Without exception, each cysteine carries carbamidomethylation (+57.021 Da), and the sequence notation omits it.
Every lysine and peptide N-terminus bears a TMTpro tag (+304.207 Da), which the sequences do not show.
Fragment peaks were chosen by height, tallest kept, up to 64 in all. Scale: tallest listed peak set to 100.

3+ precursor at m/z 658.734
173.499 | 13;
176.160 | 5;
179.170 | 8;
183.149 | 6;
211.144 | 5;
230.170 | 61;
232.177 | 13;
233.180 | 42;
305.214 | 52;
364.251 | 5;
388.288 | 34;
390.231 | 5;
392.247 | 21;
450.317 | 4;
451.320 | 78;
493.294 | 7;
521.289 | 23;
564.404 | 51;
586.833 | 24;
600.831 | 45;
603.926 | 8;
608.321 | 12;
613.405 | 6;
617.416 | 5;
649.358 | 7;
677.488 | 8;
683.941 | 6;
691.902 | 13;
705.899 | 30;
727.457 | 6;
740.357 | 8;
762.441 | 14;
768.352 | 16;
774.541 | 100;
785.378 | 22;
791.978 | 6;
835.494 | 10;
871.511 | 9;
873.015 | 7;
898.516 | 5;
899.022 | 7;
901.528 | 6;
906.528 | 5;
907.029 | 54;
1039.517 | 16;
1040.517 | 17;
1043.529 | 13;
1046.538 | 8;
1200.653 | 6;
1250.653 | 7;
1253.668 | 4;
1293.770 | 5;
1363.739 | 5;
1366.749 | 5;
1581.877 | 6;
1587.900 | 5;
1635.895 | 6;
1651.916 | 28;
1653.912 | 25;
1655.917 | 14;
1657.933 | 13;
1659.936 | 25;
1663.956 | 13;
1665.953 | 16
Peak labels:
  451.320 y1
  564.404 y2
  677.488 y3
  774.541 y4
  603.926 y5²⁺
  683.941 y6²⁺
  727.457 y7²⁺
  791.978 y8²⁺
  392.247 b1
  521.289 b2
  608.321 b3
  768.352 b4
  1200.653 b5
  600.831 b5²⁺
  649.358 b6²⁺
  705.899 b7²⁺
  762.441 b8²⁺
  364.251 a1
  493.294 a2
  740.357 a4
  183.149 internal PI-CO
  211.144 internal PI
  305.214 cleaved tag
Best candidate: SESCKPILK (confidence 99%)
Calculated mass: 1973.1801 Da; Bonds covered: 8 of 8; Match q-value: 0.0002; Protein: Syntaxin binding protein 5L (Stxbp5l, D3ZU84); Position in protein: 301-309; Organism: Rattus norvegicus; Residues the ladder does not order: none

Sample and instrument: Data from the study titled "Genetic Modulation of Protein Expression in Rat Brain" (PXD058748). Biological source: Rattus norvegicus. Experimental condition: material: whole brain. Proteins were subjected to digestion with trypsin. Setup: Orbitrap Fusion, HCD.